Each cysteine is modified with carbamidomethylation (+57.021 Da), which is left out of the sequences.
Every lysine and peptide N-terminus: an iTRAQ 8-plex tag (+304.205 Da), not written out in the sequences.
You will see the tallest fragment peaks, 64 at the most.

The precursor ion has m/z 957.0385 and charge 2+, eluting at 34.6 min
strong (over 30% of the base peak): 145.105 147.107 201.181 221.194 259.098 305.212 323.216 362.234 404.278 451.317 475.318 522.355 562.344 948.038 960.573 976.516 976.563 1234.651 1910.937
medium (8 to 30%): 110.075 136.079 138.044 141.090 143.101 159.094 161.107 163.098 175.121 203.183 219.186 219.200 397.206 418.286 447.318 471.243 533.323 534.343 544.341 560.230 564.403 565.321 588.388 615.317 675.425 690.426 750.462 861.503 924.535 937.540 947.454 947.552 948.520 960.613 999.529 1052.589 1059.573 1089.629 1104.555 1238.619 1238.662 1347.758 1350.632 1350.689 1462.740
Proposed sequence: GLSIWDTFTHK (99%)
Modifications: only the fixed ones | Calculated mass: 1912.0668 Da | Error: -2.3 ppm | Species: Arachis hypogaea | Residues the ladder does not order: T7-T9
Fragment ions:
mz,ion
451.317,y(1)
588.388,y(2)
937.540,y(5)
1238.662,y(7)
362.234,b(1)
475.318,b(2)
562.344,b(3)
675.425,b(4)
861.503,b(5)
1462.740,b(10)
544.341,b(3)-H2O
1059.573,b(7)-H2O
447.318,a(2)
948.038,precursor-H2O 2+
948.520,precursor-NH3 2+
159.094,W immonium
305.212,intact tag

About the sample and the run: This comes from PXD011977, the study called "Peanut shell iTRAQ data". Sample source (organism): Arachis hypogaea. Experimental condition: run type: fraction series; material: shell; extract: high-pH reversed-phase peptide fraction; itraq channels: mixed treatment conditions. Digest: trypsin. The instrument was TripleTOF 5600.